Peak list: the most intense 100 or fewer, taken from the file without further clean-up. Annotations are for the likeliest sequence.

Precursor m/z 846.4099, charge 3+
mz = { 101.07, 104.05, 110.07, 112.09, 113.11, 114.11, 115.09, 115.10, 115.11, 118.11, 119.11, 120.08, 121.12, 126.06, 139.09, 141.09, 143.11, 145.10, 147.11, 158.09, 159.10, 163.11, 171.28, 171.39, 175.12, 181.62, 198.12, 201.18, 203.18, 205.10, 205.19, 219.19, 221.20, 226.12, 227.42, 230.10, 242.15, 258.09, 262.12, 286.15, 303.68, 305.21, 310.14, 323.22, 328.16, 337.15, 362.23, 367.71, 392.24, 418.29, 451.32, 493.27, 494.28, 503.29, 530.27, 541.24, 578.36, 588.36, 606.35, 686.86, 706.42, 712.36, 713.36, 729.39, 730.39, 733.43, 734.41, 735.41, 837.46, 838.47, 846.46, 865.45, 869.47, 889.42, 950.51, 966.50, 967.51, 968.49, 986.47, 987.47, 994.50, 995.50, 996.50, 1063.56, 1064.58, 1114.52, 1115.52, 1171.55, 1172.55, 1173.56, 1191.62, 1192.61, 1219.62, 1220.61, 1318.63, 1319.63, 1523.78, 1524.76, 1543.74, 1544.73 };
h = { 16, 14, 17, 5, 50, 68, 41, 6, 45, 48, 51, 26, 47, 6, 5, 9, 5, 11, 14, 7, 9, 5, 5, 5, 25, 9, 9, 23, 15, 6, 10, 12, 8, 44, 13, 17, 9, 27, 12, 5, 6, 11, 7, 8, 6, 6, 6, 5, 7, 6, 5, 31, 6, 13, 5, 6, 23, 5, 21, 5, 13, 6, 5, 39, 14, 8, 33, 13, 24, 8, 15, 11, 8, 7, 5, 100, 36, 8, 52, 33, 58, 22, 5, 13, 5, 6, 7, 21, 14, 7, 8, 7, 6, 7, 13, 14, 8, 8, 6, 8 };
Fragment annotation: y1 175.12, y4 503.29, y6 729.39, y7 889.42, y8 986.47, y10 1114.52, y11 1171.55, y12 1318.63, y14 1543.74, b1 493.27, b2 606.35, b3 734.41, b4 865.45, b5 994.50, b7 1219.62, y1-NH3 158.09, y2-NH3 286.15, y6-NH3 712.36, b2-H2O 588.36, a2 578.36, a3 706.42, a4 837.46, a5 966.50, a7 1191.62, internal GAP 226.12, internal FGG 262.12, immonium Q 101.07, immonium M 104.05, immonium R-NH3 112.09, intact tag 305.21, reporter 113.11, reporter 114.11, reporter 115.11, reporter 118.11, reporter 119.11, reporter 121.12, b1 isotope 494.28, y6-NH3 isotope 713.36, y6 isotope 730.39, b3 isotope 735.41, a4 isotope 838.47, a5 isotope 967.51, y8 isotope 987.47, b5 isotope 995.50, b5 2nd isotope 996.50, y10 isotope 1115.52, y11 isotope 1172.55, y11 2nd isotope 1173.56, b7 isotope 1220.61, y12 isotope 1319.63, y14 isotope 1544.73
Proposed sequence: [+304.2054]-M[+57.0215]IQMEPQFGGAPC[+57.0215]PETVQR
Estimated confidence: very likely, 90%
Other candidates: none in contention
Chemical formula: C101[13C]7H173N30[15N]O33S3; Mass error: -4.0 ppm; Explained intensity: 70%; Bonds covered: 13 of 18; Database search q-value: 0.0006

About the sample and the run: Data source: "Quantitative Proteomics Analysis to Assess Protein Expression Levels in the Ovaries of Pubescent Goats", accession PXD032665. The sample was taken from Capra hircus. Conditions of this sample: strain: Anhui white goat; material: ovary; itraq mix: prepubertal and pubertal ovaries. Proteins were proteolysed with trypsin. Instrument of acquisition: Q Exactive HF.